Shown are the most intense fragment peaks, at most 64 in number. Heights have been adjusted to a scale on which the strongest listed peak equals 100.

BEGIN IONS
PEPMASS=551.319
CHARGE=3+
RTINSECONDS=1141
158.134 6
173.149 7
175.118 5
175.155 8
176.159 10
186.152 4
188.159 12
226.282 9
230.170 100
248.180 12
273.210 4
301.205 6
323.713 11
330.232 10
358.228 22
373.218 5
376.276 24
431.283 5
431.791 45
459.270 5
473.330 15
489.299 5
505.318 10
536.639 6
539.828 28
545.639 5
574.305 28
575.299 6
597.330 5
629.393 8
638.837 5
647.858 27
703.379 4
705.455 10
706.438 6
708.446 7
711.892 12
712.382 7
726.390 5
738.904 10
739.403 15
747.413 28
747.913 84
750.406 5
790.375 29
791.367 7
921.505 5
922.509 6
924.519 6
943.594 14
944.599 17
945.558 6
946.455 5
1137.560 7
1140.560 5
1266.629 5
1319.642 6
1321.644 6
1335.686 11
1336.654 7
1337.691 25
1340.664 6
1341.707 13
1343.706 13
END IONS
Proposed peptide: [TMT6plex]-QTN[Deamidated]TDK[TMT6plex]EK[TMT6plex]
Match probability: 99%
Next best: nothing close
Calculated monoisotopic mass: 1650.9397 Da; Explained intensity: 41%; Cleavages seen: 7 of 7; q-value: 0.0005; Source protein: Thyroid hormone receptor-associated protein 3 (THRAP3, Q9Y2W1); Location: 364-371; Species: Homo sapiens; Order taken from the database: none
Fragment annotation: 230.170 -> whole tag; 330.232 -> a1; 358.228 -> b1; 376.276 -> y1; 431.283 -> a2; 431.791 -> y3 2+; 459.270 -> b2; 489.299 -> y4 2+; 505.318 -> y2; 539.828 -> y5 2+; 545.639 -> precursor-NH3 3+; 574.305 -> b3; 638.837 -> b7 2+; 647.858 -> y7 2+; 703.379 -> int(TDK[TMT6plex]E); 790.375 -> b5

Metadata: The sample derives from Homo sapiens. Sample details: strain: SaOS-2; material: osteosarcoma cells; tmt mix: MST4 overexpression and empty vector control, three replicates each. Proteins were digested with trypsin. Note that the data were acquired on Orbitrap Fusion with HCD fragmentation.